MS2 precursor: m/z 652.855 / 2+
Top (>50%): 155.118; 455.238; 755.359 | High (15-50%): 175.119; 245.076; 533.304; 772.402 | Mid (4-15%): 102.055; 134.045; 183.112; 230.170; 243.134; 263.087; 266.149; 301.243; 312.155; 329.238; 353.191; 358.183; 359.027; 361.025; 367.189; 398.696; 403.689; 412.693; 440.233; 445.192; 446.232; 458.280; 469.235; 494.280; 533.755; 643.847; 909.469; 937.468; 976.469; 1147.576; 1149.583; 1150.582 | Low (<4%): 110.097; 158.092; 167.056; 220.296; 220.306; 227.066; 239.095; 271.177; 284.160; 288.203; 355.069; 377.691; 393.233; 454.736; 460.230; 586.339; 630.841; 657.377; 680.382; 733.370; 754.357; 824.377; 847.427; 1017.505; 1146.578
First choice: (+229.16)-VEQADGSTLR - near certain
Mods: a TMT 6/10/11-plex tag on the N-terminus
Elemental formula: C51[13C]4H94N15[15N]O20
Protein match: Uncharacterized protein (DQK91_09215, A0A6P1ZGH5)
Taxon: Oceanidesulfovibrio marinus
Observed mass: 1303.695 Da
Residues whose order the peaks leave open: G6-T8
Matched peaks: imm E (102.055), y1-NH3+ (158.092), y1+ (175.119), intact tag (230.170), y2-NH3+ (271.177), y2+ (288.203), a1+ (301.243), b1+ (329.238), b2+ (458.280), y5+ (533.304), b3+ (586.339), parent-H2O++ (643.847), b4+ (657.377), b5+ (772.402), y8+ (847.427), y9+ (976.469), b8+ (1017.505)

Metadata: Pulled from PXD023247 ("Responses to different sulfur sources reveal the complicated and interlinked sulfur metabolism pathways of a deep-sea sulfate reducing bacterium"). Material from Oceanidesulfovibrio marinus was analysed. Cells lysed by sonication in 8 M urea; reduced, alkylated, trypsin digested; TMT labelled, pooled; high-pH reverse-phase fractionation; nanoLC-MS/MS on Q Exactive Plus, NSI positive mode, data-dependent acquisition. Experimental condition: run type: fraction series; strain: CS1; material: cells. Protein digestion was performed with trypsin. Tandem mass spectra were obtained on Q Exactive Plus by means of HCD fragmentation.